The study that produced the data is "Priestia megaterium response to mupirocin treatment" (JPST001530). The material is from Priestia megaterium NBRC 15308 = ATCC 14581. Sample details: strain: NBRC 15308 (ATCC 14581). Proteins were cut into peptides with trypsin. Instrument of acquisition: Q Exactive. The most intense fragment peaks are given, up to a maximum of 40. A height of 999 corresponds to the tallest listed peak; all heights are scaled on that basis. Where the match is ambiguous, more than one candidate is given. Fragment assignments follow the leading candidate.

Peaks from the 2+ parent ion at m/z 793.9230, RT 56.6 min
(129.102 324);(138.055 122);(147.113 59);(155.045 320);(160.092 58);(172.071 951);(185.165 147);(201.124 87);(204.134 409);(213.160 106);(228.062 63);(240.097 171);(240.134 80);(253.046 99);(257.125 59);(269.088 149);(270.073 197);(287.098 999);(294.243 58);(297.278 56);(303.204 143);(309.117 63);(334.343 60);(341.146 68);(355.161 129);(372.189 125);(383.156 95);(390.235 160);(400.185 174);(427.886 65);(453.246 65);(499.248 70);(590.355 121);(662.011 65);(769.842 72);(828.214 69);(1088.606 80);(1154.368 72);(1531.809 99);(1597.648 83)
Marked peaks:
y1 147.11
y2 204.13
y3 303.20
y4 390.24
y6 590.36
y10 1088.61
b2 172.07
b3 287.10
b4 400.19
b5 499.25
y1-H2O 129.10
b2-NH3 155.05
b3-H2O 269.09
b3-NH3 270.07
b4-NH3 383.16
a4 372.19
int IV-CO 185.17
int SL 201.12
int IV 213.16
int QQ 257.13
First choice: NGDIVLEQQSLSVGK (99%)
Modifications: none
Molecular formula: C67H115N19O25
Backbone bonds with an ion: 9 of 14
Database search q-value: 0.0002
Residues whose order the peaks leave open: N1-G2, L6-Q9, S10-L11